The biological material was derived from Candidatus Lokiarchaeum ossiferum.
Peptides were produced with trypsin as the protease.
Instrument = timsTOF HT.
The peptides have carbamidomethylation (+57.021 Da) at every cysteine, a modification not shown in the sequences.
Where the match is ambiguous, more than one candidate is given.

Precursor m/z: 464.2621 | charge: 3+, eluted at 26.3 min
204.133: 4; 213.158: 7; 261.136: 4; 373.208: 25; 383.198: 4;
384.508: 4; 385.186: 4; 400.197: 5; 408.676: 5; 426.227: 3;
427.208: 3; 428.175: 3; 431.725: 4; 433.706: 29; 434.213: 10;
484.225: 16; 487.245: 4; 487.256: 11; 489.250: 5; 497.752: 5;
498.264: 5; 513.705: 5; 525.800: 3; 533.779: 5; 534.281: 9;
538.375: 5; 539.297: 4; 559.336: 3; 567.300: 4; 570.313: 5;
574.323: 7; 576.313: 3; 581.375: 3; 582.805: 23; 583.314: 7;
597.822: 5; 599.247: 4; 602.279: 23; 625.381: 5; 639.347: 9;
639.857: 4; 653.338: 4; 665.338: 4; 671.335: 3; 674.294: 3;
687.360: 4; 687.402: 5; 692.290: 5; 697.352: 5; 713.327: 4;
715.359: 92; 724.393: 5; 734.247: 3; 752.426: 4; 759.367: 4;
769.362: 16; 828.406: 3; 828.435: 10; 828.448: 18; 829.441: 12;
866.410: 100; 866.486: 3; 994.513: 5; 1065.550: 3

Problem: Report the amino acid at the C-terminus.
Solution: Arginine (R)

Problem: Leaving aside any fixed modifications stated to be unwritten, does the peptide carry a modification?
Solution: None.

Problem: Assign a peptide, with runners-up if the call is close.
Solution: LIVAKPGLDGHDR (99%)

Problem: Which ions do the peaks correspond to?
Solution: 385.186 = y7 2+, 427.208 = y3, 433.706 = y8 2+, 484.225 = y4, 489.250 = y9-NH3 2+, 497.752 = y9 2+, 582.805 = y11 2+, 599.247 = y5, 639.347 = y12 2+, 769.362 = y7, 866.410 = y8, 994.513 = y9, 1065.550 = y10